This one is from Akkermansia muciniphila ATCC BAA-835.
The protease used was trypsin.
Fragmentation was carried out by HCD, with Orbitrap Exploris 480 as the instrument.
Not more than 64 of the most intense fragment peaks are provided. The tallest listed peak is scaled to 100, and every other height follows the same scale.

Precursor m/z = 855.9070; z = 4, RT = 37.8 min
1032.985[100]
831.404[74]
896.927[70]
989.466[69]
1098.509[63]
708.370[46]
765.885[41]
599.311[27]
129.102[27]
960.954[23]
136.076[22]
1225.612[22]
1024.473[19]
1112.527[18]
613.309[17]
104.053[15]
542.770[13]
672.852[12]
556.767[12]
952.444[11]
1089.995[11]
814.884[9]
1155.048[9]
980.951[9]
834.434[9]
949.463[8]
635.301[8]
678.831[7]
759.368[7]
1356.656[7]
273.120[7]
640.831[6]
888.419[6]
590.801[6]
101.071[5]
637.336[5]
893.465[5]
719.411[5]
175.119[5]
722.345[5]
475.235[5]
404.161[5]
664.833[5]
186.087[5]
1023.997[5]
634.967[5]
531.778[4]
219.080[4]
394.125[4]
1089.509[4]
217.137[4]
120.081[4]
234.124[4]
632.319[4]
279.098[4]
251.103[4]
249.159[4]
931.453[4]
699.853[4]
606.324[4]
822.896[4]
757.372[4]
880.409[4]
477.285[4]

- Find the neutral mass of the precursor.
  Using (m/z − 1.00728) × 4, the mass is 3419.599 Da.

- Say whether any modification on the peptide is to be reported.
  No modification to report.

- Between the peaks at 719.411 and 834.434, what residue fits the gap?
  Subtraction gives 115.023, which matches the residue mass of aspartate (D) (115.027).

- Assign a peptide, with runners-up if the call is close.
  {"KYGKELDDYLMSGQMMDAAQAMHALYRQR": "near certain"}

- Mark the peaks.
  175.119 = y1 | 637.336 = y10^2 | 672.852 = y11^2 | 708.370 = y12^2 | 765.885 = y13^2 | 831.404 = y14^2 | 896.927 = y15^2 | 960.954 = y16^2 | 989.466 = y17^2 | 1032.985 = y18^2 | 1098.509 = y19^2 | 1155.048 = y20^2 | 477.285 = b4 | 606.324 = b5 | 719.411 = b6 | 834.434 = b7 | 949.463 = b8 | 475.235 = b8^2 | 1112.527 = b9 | 556.767 = b9^2 | 1225.612 = b10 | 613.309 = b10^2 | 1356.656 = b11 | 678.831 = b11^2 | 722.345 = b12^2 | 814.884 = b14^2 | 880.409 = b15^2 | 699.853 = y12-NH3^2 | 757.372 = y13-NH3^2 | 822.896 = y14-NH3^2 | 888.419 = y15-NH3^2 | 952.444 = y16-NH3^2 | 980.951 = y17-NH3^2 | 1024.473 = y18-NH3^2 | 1089.995 = y19-NH3^2 | 931.453 = b8-H2O | 186.087 = int GQ | 219.080 = int MS | 251.103 = int DY-CO | 273.120 = int SGQ | 279.098 = int DY | 394.125 = int DDY | 404.161 = int MSGQ | 101.071 = imm. Q | 104.053 = imm. M | 136.076 = imm. Y

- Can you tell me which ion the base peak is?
  That's y18^2 at m/z 1032.985, in other words the last 18 residues (SGQMMDAAQAMHALYRQR), charge 2+.

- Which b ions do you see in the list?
  b4, b5, b6, b7, b8, b9, b10, b11, b12, b14 and b15.

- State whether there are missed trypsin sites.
  3 missed, following K1, K4 and R27.